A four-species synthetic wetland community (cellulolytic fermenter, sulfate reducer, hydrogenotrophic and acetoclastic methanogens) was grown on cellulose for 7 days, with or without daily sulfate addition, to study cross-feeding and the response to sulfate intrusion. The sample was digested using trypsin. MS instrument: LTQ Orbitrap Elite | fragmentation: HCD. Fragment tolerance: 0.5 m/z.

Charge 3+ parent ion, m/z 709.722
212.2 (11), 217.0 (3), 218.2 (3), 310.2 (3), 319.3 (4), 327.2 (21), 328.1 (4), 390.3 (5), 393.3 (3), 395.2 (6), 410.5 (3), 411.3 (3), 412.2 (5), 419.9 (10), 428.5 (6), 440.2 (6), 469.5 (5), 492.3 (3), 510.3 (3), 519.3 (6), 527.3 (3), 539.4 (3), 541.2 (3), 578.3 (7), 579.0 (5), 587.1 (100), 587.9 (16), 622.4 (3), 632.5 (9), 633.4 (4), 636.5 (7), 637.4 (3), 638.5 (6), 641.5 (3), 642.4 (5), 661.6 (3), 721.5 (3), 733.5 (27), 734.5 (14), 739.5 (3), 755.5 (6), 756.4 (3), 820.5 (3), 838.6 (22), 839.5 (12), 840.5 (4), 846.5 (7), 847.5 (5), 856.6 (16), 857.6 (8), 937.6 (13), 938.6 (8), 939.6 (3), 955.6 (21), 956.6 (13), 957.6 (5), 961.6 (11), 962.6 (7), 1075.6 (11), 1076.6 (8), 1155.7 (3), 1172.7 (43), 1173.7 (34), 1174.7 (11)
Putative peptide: DTTKPVLTVPNDITLEATAK [99%]
Bonds covered: 12 of 19
Protein: Type 3a cellulose-binding domain protein (Ccel_1491, B8I218)
Residues: 1064-1083
Taxon: Ruminiclostridium cellulolyticum
Observed mass: 2126.144 Da
Order not fixed by the main ion series: D1-V6, T18-K20
Peaks accounted for: 319.3 y3, 390.3 y4, 419.9 b8-H2O²⁺, 519.3 y5, 587.1 y11²⁺, 632.5 y6, 633.4 y6 isotope, 636.5 y12²⁺, 641.5 b12²⁺, 642.4 b6, 733.5 y7, 734.5 y7 isotope, 755.5 b7, 756.4 b7 isotope, 838.6 b8-H2O, 846.5 y8, 847.5 y8 isotope, 856.6 b8, 857.6 b8 isotope, 937.6 b9-H2O, 955.6 b9 or b18²⁺, 961.6 y9, 962.6 y9 isotope, 1075.6 y10, 1076.6 y10 isotope, 1155.7 y11-NH3, 1172.7 y11, 1173.7 y11 isotope